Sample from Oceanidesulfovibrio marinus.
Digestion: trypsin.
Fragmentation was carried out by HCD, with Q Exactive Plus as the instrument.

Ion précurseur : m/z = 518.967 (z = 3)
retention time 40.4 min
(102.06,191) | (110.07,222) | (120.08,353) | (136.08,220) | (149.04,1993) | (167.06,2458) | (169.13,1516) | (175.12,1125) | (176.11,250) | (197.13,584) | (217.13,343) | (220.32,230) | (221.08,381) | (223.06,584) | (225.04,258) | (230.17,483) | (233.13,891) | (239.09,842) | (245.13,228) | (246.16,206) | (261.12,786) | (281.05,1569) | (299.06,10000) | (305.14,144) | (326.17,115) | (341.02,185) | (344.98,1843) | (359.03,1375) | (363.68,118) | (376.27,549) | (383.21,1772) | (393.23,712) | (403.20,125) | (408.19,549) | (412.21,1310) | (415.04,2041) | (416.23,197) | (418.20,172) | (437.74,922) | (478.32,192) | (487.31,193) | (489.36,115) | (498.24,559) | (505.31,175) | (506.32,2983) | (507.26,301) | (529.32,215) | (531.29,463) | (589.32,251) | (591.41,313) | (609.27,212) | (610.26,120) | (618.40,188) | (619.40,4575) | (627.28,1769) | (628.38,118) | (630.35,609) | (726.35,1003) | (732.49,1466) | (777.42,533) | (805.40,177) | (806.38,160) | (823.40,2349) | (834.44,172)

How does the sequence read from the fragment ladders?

Charge 3+ and m/z 518.967 put the neutral mass of the precursor at 1553.879 Da.

The y-ion series, read from the C-terminus, with a start of 19.018 (water plus a proton):
y1 175.12: +156.10 = R
y2 246.16: +71.04 = A
y3 383.21: +137.05 = H
y4 498.24: +115.03 = D
y5 627.28: +129.04 = E
y6 726.35: +99.07 = V
y7 823.40: +97.05 = P
Whole peptide (MH+) minus the last y ion: 731.49 = an open gap

With a proton (1.007) as the starting point, the b ladder from the N-terminus reads:
b1 393.23: +392.22 = Y with the terminal +229.16
b2 506.32: +113.09 = L/I
b3 619.40: +113.08 = L/I
b4 732.49: +113.09 = L/I

The matching sequence is [TMT6plex]-YLLLPVEDHAR, which has a calculated mass of 1553.877 Da. Note that the steps do not separate L from I.

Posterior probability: 99%
Ions assigned: 102.06 = imm E; 110.07 = imm H; 136.08 = imm Y; 175.12 = y1; 230.17 = tag ion; 246.16 = y2; 305.14 = y5-H2O 2+; 326.17 = int PVE; 363.68 = y6 2+; 383.21 = y3; 393.23 = b1; 403.20 = y7-H2O 2+; 412.21 = y7 2+; 478.32 = a2; 498.24 = y4; 506.32 = b2; 591.41 = a3; 609.27 = y5-H2O; 610.26 = y5-NH3; 619.40 = b3; 627.28 = y5; 726.35 = y6; 732.49 = b4; 805.40 = y7-H2O; 806.38 = y7-NH3; 823.40 = y7